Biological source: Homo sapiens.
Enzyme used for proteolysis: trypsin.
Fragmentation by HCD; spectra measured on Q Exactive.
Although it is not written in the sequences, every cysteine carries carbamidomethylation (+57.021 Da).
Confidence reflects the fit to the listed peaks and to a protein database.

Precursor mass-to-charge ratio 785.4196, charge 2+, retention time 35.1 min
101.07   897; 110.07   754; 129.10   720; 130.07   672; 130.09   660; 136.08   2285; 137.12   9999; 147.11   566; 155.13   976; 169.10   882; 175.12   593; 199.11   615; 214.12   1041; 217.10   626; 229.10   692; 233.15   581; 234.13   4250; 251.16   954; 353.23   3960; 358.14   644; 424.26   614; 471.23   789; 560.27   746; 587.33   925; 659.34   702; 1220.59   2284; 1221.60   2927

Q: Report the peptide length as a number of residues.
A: Peptide length = 13 residues.

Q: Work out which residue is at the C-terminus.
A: K, lysine.

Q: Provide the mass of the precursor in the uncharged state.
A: From (m/z − 1.00728) × 2 we get 1568.825 Da.

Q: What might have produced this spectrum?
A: VNK(+8.01)PMELYYAPTK(+8.01)
Probability correct: 0.99

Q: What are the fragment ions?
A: y1 = 155.13; y3 = 353.23; y4 = 424.26; y5 = 587.33; y10 = 1220.59; b2 = 214.12; y1-H2O = 137.12; int(PME) = 358.14; int(PMEL) = 471.23; imm Y = 136.08; y10 13C = 1221.60

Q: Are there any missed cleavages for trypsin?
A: None were missed.

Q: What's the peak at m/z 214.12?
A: m/z 214.12 is b2: the first 2 residues (VN), charge 1+.

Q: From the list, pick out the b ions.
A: b2.